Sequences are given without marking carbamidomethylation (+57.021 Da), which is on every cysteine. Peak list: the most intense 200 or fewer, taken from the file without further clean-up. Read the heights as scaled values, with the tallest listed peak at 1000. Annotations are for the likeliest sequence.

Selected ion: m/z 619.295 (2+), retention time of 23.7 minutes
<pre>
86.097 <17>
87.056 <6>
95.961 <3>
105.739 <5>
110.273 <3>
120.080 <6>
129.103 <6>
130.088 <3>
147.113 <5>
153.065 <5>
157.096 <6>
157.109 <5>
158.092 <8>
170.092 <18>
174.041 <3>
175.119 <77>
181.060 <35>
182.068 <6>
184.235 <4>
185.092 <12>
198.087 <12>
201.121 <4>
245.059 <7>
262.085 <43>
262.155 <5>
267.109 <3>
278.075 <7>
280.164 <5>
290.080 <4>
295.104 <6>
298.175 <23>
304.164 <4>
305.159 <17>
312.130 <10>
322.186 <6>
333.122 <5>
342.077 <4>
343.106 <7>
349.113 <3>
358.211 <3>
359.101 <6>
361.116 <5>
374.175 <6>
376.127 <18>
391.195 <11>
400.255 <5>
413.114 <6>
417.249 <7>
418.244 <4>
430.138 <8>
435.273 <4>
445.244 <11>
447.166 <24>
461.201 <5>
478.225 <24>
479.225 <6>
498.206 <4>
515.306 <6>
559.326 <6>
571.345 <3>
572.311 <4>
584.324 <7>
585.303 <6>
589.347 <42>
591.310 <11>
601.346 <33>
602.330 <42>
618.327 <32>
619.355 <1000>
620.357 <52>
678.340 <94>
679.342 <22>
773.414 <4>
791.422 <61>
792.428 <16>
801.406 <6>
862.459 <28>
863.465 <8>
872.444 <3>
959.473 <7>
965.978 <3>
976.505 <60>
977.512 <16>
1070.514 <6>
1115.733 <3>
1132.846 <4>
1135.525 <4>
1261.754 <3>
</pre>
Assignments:
* 86.097 = immonium L/I
* 87.056 = a_1
* 157.109 = y_1-H2O
* 158.092 = y_1-NH3
* 175.119 = y_1
* 198.087 = b_2-CH4SO
* 201.121 = internal IS
* 245.059 = b_2-NH3
* 262.085 = b_2
* 304.164 = y_2
* 312.130 = b_3-CH4SO
* 333.122 = internal M(+15.99)NA
* 359.101 = b_3-NH3
* 376.127 = b_3
* 391.195 = y_3
* 430.138 = b_4-NH3
* 447.166 = b_4
* 461.201 = y_4-NH3
* 478.225 = y_4
* 479.225 = y_4 isotope
* 591.310 = y_5
* 678.340 = y_6
* 679.342 = y_6 isotope
* 773.414 = y_7-H2O
* 791.422 = y_7
* 792.428 = y_7 isotope
* 862.459 = y_8
* 863.465 = y_8 isotope
* 959.473 = y_9-NH3
* 976.505 = y_9
* 977.512 = y_9 isotope
First choice: NM(+15.99)NAISLSSER
Confidence in the match: 99%
Other possibilities: none
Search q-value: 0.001 | From protein: Uncharacterized protein (ASPBRDRAFT_193969, A0A1L9UUE7) | Residues: 349-359 | Measured neutral mass: 1236.575 Da | Termini: one end was not made by the enzyme

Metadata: In terms of species, the sample is from Aspergillus brasiliensis CBS 101740. Experimental condition: strain: CBS 101740; material: conidia; treatment: pulsed light; dose: 1.24 J/cm2. Enzyme used for proteolysis: trypsin. Acquisition was done on Q Exactive HF.